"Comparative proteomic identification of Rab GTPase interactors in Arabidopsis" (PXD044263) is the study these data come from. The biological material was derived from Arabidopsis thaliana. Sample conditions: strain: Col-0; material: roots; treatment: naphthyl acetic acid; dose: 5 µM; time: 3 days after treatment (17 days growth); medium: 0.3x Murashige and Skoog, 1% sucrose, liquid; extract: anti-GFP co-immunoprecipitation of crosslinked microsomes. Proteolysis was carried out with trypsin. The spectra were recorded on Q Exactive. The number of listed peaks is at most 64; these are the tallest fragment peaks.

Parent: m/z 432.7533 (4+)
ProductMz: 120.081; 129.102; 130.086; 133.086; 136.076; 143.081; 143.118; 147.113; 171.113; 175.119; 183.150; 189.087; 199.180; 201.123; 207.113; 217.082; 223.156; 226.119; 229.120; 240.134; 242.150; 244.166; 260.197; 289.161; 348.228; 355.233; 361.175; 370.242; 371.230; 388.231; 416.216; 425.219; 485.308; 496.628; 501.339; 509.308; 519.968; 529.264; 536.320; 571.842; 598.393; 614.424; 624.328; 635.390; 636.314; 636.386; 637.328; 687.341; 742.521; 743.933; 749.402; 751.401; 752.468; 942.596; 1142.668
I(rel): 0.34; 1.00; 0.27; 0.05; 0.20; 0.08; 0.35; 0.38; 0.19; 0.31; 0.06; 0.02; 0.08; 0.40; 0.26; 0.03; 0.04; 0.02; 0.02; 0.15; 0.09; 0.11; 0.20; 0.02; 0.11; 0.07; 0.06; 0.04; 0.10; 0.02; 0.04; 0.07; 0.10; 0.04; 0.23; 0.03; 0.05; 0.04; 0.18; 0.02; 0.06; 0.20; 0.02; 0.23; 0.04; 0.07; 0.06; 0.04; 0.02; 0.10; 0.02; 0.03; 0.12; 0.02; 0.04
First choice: VAASEKAEAEKIIQIK (very high)
Modified residues: none
Molecular formula: C76H134N20O25
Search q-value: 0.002
Residues whose order the peaks leave open: V1-A2, S4-K6, A9-E10, I13-Q14
Assigned peaks:
129.102,y1-H2O
130.086,y1-NH3
143.118,a2
147.113,y1
171.113,b2
242.150,b3
260.197,y2
355.233,IIQ internal
370.242,y3-H2O
371.230,y3-NH3
416.216,ASEK internal
501.339,y4
519.968,y14^3
536.320,y9^2
571.842,y10^2
614.424,y5
742.521,y6
743.933,y13^2
942.596,y8
1142.668,y10